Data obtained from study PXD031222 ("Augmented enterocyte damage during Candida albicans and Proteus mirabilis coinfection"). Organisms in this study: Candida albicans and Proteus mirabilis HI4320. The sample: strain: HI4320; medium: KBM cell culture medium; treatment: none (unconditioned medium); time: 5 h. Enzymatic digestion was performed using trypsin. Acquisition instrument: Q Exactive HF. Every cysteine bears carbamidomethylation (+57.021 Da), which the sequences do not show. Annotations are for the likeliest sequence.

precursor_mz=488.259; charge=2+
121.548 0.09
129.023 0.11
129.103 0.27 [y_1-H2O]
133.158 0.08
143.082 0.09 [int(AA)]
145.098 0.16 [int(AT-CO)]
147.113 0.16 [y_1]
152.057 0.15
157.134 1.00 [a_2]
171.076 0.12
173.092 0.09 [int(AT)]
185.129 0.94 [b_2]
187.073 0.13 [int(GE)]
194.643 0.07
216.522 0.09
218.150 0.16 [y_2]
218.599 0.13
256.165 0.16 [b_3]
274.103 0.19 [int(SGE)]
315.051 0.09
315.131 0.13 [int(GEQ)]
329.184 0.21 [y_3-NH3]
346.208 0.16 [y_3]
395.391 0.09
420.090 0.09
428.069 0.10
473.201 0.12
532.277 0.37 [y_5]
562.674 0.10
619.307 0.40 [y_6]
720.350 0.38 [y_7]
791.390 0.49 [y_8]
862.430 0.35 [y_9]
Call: IAATSGEQAK (0.99)
Modifications: none
Elemental formula: C40H70N12O16
Bonds covered: 8 of 9
Observed mass: 974.503 Da